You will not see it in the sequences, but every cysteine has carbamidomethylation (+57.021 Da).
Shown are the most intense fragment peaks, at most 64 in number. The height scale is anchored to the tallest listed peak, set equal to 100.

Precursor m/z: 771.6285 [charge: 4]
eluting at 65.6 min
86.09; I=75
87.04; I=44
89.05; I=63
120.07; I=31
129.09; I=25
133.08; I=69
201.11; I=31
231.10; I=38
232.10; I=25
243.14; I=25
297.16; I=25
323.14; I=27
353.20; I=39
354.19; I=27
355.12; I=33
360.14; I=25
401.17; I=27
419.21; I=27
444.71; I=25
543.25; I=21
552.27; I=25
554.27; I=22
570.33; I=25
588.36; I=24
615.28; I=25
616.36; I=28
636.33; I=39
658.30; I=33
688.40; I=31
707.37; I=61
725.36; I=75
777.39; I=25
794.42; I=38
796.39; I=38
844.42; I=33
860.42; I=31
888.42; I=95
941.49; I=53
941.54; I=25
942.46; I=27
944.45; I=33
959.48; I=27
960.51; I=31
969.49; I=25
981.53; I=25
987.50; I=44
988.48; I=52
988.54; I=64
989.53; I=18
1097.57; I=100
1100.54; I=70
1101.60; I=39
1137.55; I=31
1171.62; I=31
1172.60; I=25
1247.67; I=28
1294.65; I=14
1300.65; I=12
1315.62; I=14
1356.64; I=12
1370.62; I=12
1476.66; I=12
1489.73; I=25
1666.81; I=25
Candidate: ENRLPDYVIACVGGGSNAIGVFSAFLNDK
Conf.: probable
Not ruled out: none in contention
Bond coverage: 8 of 28 | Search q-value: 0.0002 | Protein match: Tryptophan synthase beta chain (trpB, A0A1A9H9F2) | Taxon: Helicobacter pylori | Measured neutral mass: 3082.485 Da | Order not fixed by the main ion series: E1-D6, I9-A10, C11-I19, G20-V21, F22-S23, F25-K29
Peak labels:
y6^2	354.19
b7^2	444.71
y5	636.33
y6	707.37
b6	725.36
y7-NH3	777.39
b7	888.42
y8	941.49
b8-H2O	969.49
b8	987.50
y10	1097.57
b10	1171.62

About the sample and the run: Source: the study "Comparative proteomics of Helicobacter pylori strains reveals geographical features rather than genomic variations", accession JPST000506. The sample: organism: Helicobacter pylori. Proteins were cut into peptides with trypsin.